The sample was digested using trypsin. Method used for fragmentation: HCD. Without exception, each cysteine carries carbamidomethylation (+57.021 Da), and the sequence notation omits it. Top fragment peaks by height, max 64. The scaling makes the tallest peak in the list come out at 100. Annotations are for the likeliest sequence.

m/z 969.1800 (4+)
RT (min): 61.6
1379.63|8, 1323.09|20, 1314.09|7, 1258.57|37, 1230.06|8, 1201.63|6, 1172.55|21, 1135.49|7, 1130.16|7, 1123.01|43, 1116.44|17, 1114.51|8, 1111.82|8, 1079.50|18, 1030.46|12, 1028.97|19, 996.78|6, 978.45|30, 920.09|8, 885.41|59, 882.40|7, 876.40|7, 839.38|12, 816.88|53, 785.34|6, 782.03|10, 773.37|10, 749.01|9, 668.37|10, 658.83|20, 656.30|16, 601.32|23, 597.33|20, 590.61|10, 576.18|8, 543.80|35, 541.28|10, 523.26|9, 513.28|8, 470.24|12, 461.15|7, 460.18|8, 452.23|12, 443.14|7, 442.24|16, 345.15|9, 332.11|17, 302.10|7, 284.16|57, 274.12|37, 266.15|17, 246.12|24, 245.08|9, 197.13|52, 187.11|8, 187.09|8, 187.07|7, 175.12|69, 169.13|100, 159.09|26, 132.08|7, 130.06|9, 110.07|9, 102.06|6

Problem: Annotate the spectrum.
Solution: 175.12 y1, 597.33 y5, 668.37 y6, 543.80 y9(2+), 1201.63 y10, 601.32 y10(2+), 658.83 y11(2+), 773.37 y13(2+), 816.88 y14(2+), 885.41 y15(2+), 590.61 y15(3+), 978.45 y16(2+), 1028.97 y17(2+), 1079.50 y18(2+), 1123.01 y19(2+), 749.01 y19(3+), 1172.55 y20(2+), 782.03 y20(3+), 1230.06 y21(2+), 1258.57 y22(2+), 839.38 y22(3+), 1323.09 y23(2+), 882.40 y23(3+), 1379.63 y24(2+), 920.09 y24(3+), 996.78 y26(3+), 1030.46 y27(3+), 1111.82 y29(3+), 1135.49 y30(3+), 197.13 b2, 284.16 b3, 470.24 b4, 541.28 b5, 656.30 b6, 785.34 b7, 1116.44 b10, 876.40 y15-H2O(2+), 1114.51 y19-NH3(2+), 1314.09 y23-H2O(2+), 266.15 b3-H2O, 452.23 b4-H2O, 523.26 b5-H2O, 169.13 a2, 442.24 a4, 513.28 a5, 187.07 int. AD, 187.11 int. VS, 245.08 int. DE, 246.12 int. SW-CO, 274.12 int. SW, 302.10 int. EGD, 332.11 int. TDD, 345.15 int. SWA, 460.18 int. SWAD, 461.15 int. DETD, 102.06 imm. E, 110.07 imm. H, 159.09 imm. W

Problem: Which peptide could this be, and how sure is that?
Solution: PVSWADETDDLEGDVSTTWHSNDDDVYRAPPIDR
Match confidence: confident, 99%

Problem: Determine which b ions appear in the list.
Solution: b2, b3, b4, b5, b6, b7 and b10.

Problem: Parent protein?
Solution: Eukaryotic translation initiation factor 4B (EIF4B, P23588), residues 37 to 70.